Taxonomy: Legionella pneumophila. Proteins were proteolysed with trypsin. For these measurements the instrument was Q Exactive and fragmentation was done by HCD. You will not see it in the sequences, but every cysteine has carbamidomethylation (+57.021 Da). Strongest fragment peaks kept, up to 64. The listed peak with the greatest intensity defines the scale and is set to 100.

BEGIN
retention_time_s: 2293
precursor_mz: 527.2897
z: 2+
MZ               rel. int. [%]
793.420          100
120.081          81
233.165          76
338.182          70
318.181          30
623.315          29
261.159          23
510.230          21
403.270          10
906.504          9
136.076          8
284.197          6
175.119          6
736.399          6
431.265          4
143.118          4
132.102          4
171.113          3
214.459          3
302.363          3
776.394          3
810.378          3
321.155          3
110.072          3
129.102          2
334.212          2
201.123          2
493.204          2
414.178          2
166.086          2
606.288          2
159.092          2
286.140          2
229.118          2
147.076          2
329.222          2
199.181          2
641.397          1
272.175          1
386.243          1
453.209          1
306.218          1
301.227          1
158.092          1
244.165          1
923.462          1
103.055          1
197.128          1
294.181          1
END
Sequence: FLGLIGDYR, probability 0.99
Molecular formula: C50H76N12O13 | Calculated monoisotopic mass: 1052.5655 Da | Error: -0.6 ppm | Matched intensity: 91% | Bond coverage: 8 of 8 | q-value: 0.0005 | Observed mass: 1052.565 Da | Residues the ladder does not order: none
Fragment matches: 120.08 Imm-F, 136.08 Imm-Y, 143.12 internal LG-CO, 158.09 y(1)-NH3, 171.11 internal LG, 175.12 y(1), 233.17 a(2), 261.16 b(2), 284.20 internal LGL, 286.14 internal IGD, 318.18 b(3), 321.16 y(2)-NH3, 338.18 y(2), 403.27 a(4), 431.27 b(4), 453.21 y(3), 493.20 y(4)-NH3, 510.23 y(4), 606.29 y(5)-NH3, 623.32 y(5), 736.40 y(6), 776.39 y(7)-NH3, 793.42 y(7), 906.50 y(8)